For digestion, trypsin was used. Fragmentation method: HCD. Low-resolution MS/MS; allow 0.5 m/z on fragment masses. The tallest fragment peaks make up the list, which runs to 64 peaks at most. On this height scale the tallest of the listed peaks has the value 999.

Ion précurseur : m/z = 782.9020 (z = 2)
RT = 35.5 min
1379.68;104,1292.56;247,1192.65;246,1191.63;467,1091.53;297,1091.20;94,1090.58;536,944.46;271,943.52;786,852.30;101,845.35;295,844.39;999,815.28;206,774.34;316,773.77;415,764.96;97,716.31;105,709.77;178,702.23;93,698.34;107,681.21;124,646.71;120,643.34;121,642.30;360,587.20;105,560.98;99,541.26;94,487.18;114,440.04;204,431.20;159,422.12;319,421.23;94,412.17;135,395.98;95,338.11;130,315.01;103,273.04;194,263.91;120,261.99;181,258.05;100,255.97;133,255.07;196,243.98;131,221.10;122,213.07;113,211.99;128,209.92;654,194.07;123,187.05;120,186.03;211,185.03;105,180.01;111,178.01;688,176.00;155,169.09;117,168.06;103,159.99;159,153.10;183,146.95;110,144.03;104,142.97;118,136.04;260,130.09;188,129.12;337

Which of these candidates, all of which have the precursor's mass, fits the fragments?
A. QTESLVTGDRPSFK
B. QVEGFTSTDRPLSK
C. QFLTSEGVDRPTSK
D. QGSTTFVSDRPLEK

D
The number of matched b and y ions is 2 for A, 3 for B, 2 for C and 12 for D.

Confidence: 0.99
Assignments: y1 at 146.95; y5 at 642.30; y7 at 844.39; y8 at 943.52; y9 at 1090.58; y10 at 1191.63; y11 at 1292.56; y11^2 at 646.71; y12 at 1379.68; b2 at 186.03; b3 at 273.04; y1-H2O at 129.12; y2-H2O at 258.05; b2-H2O at 168.06; b2-NH3 at 169.09; b3-H2O at 255.07; b13^2 or y13-H2O^2 at 709.77; precursor-H2O^2 at 773.77; y5 iso1 at 643.34; y7 iso1 at 845.35; y8 iso1 at 944.46; y10 iso1 at 1192.65